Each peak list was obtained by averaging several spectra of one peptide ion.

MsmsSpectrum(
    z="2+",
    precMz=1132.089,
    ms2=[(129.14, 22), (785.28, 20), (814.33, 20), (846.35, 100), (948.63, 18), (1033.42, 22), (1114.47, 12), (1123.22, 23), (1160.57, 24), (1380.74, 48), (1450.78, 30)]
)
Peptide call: VVVDSSNLGDFVGKPVFQAER (60%)
Peak annotations: y7 846.35, precursor-H2O²⁺ 1123.22, y19²⁺ 1033.42, b8 814.33

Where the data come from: Source organism: Zea mays. Fragmentation = HCD. Fragment tolerance: 0.5 m/z.